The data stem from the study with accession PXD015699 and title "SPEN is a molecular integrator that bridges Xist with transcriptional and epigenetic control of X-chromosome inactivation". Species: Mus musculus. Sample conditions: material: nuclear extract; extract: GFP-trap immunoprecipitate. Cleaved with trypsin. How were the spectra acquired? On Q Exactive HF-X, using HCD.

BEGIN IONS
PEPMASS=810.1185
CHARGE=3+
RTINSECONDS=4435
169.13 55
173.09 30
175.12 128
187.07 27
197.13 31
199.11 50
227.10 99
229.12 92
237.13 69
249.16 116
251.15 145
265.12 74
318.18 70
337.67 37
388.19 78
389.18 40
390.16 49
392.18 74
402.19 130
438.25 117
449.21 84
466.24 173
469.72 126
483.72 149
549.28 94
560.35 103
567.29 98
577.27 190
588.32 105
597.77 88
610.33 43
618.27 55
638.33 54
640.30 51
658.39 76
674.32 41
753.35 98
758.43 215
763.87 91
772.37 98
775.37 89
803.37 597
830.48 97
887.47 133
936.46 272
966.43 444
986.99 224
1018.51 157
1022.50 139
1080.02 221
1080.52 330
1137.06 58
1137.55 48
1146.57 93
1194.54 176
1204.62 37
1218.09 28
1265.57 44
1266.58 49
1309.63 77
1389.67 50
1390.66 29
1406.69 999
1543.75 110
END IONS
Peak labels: b2 (251.15), y3 (318.18), b5 (560.35), y7 (658.39), y9 (830.48), y13 (1204.62)
Peptide matches:
- IHPLVPQVSGPVTAAMATGLAVNGK [fairly high]
Modified residues: none
Calculated mass: 2427.3308 Da
Cleavages seen: 6 of 24
Protein's organism: Mus musculus
Likely also present: YERQPEYLDATGGTLHPYQMEGLNWLR (4+), giving y1 (175.12), b3 (449.21), b4 (577.27), y4 (588.32), b5 (674.32), y6 (758.43), b6 (803.37), y7 (887.47), b7 (966.43), y8 (1018.51), y9 (1146.57), b9 (1194.54), y10 (1309.63), y11 (1406.69), y12 (1543.75)